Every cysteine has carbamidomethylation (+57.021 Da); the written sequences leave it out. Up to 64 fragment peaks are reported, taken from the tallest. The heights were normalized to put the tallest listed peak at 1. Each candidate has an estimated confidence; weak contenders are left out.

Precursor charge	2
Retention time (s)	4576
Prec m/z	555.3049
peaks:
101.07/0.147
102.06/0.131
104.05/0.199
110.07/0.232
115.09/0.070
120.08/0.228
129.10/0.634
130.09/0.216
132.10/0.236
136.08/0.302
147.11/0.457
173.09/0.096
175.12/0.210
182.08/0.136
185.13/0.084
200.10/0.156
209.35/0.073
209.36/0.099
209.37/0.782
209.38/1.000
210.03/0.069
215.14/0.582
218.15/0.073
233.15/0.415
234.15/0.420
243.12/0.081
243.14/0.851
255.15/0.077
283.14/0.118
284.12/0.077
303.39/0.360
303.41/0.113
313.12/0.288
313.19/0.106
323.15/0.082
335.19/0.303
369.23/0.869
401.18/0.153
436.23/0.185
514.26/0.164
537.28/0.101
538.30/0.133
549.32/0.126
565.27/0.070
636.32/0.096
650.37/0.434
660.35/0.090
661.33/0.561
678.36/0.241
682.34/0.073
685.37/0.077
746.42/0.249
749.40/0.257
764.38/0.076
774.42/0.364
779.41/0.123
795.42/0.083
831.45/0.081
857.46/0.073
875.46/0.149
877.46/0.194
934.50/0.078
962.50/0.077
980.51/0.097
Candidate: IGHQLEAQTL, probability 0.95
Mods: none | Chemical formula: C48H80N14O16 | Calculated mass: 1108.5877 Da | Explained intensity: 26% | Backbone bonds with an ion: 6 of 9 | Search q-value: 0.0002 | Protein match: aldehyde dehydrogenase (NAD(+)) (Aldh7A1, Q8SXQ1) | Location: 358-367 | Organism: Drosophila melanogaster | Neutral mass: 1108.595 Da | Peptide ends: one end was not made by the enzyme | Order not fixed by the main ion series: I1-Q4
Annotation: 132.10 y1+; 233.15 y2+; 436.23 b4+; 549.32 b5+; 678.36 b6+; 749.40 b7+; 877.46 b8+; 215.14 y2-H2O+; 660.35 b6-H2O+; 661.33 b6-NH3+; 650.37 a6+; 323.15 GHQ internal; 101.07 immonium Q; 102.06 immonium E; 110.07 immonium H
Looks chimeric with: REDLFITSK [z=2] - 147.11 y1+; 234.15 y2+; 335.19 y3+; 401.18 b3+; 514.26 b4+; 774.42 b6+; 962.50 b8+

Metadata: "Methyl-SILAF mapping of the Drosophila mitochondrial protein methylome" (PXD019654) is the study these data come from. Species sampled: Drosophila melanogaster. The protease used was trypsin. MS2 fragmentation method: HCD.